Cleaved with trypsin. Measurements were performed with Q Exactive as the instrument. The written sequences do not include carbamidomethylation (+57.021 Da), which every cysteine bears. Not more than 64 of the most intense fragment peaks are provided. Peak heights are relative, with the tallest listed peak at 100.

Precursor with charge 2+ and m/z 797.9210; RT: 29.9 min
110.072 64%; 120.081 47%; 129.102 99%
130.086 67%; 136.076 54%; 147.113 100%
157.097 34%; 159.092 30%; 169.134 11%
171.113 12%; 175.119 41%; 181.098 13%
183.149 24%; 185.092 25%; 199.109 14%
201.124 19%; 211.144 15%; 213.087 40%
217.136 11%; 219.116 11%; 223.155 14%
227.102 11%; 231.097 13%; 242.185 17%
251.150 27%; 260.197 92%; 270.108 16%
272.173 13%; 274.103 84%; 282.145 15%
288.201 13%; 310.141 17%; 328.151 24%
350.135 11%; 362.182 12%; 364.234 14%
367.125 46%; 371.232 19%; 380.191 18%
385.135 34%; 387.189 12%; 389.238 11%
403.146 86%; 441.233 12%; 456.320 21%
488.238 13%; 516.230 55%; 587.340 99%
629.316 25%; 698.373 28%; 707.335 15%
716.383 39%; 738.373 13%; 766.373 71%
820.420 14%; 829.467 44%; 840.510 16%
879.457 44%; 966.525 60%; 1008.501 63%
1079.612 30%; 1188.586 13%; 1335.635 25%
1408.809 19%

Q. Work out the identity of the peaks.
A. 147.113: y1, 260.197: y2, 389.238: y3, 587.340: y5, 716.383: y6, 829.467: y7, 966.525: y8, 1079.612: y9, 231.097: b2, 403.146: b4, 516.230: b5, 629.316: b6, 766.373: b7, 879.457: b8, 1008.501: b9, 1335.635: b12, 129.102: y1-H2O, 130.086: y1-NH3, 242.185: y2-H2O, 371.232: y3-H2O, 698.373: y6-H2O, 213.087: b2-H2O, 270.108: b3-H2O, 385.135: b4-H2O, 1188.586: b11-H2O, 488.238: a5, 738.373: a7, 171.113: internal PT-CO, 181.098: internal PT-H2O, 199.109: internal PT, 223.155: internal LH-CO, 227.102: internal EP, 251.150: internal LH, 274.103: internal TGD, 310.141: internal EPT-H2O, 328.151: internal EPT, 362.182: internal HIE-H2O, 364.234: internal LLH, 380.191: internal HIE, 387.189: internal TGDL, 441.233: internal IEPT, 110.072: imm. H

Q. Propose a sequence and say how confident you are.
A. [Acetyl]-STGDLLHIEPTELK (99%)

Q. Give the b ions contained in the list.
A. b2, b4, b5, b6, b7, b8, b9 and b12.